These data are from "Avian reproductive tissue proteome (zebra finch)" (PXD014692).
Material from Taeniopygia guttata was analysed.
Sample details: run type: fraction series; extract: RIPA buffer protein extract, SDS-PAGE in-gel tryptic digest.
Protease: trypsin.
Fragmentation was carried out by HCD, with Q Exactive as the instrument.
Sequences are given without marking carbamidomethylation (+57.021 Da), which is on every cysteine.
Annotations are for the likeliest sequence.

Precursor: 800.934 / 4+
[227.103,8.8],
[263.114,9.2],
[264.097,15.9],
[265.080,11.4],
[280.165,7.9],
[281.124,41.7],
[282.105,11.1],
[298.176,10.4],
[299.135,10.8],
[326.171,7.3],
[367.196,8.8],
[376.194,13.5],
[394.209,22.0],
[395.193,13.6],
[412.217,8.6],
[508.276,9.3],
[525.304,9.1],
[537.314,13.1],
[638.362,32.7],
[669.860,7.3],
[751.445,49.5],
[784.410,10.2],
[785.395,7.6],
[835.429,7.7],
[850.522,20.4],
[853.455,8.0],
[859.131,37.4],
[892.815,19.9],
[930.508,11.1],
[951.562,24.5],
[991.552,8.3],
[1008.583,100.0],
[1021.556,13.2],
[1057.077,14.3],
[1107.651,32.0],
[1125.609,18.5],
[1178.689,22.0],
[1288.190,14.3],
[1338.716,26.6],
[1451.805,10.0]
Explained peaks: 537.31 = y4 | 638.36 = y5 +T | 751.45 = y6 +L | 850.52 = y7 +V | 951.56 = y8 +T | 1008.58 = y9 +G | 1107.65 = y10 +V | 1178.69 = y11 +A | 1338.72 = y12 +C | 669.86 = y12^2 | 1451.81 = y13 +L | 1021.56 = y18^2 | 1057.08 = y19^2 +A | 1125.61 = y20^2 +H | 1288.19 = y23^2 +PEV | 859.13 = y23^3 | 892.82 = y24^3 +T | 930.51 = y25^3 +L | 299.14 = b3 +NPS | 412.22 = b4 +L | 525.30 = b5 +L | 784.41 = b22^3 | 991.55 = y9-NH3 | 281.12 = b3-H2O | 282.11 = b3-NH3 | 394.21 = b4-H2O | 395.19 = b4-NH3 | 508.28 = b5-NH3 | 835.43 = b8-NH3 | 227.10 = int(PE) | 280.17 = int(PSL-H2O) | 298.18 = int(PSL) | 326.17 = int(PEV)
Best hit: NPSLLTPEVHASLDKFLCAVGTVLTAKYR
Estimated confidence: 99%
PTMs: only the fixed ones; From protein: Hemoglobin alpha, subunit A (HBAA, B5G3P7); Measured neutral mass: 3199.707 Da; Order not fixed by the main ion series: N1-S3, P7-V9, S12-F16, A26-R29